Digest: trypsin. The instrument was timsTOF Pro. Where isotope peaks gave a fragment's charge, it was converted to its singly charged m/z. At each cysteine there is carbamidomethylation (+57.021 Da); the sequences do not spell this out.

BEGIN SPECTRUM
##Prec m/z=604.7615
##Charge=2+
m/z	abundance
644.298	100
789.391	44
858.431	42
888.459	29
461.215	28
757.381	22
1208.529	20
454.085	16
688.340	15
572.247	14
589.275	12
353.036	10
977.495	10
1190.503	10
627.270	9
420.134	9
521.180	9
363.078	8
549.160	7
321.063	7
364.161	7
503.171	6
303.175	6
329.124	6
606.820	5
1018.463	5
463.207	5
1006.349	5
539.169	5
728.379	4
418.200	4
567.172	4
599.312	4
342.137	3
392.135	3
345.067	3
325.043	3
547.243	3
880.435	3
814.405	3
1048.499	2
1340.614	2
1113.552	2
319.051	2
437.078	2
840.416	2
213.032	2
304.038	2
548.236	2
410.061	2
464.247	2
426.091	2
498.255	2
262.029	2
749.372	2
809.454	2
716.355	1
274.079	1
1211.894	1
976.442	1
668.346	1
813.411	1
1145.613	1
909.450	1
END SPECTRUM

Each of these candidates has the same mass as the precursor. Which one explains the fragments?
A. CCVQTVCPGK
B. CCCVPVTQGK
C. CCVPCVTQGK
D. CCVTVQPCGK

D, which is CCVTVQPCGK. Matched b and y fragment ions: 6 for A, 3 for B, 5 for C and 10 for D.

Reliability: confident, 99%
Assignments:
m/z 364.16: y3
m/z 461.22: y4
m/z 589.28: y5
m/z 688.34: y6
m/z 789.39: y7
m/z 888.46: y8
m/z 1048.50: y9
m/z 321.06: b2
m/z 420.13: b3
m/z 521.18: b4
m/z 572.25: y5-NH3
m/z 503.17: b4-H2O
m/z 392.14: a3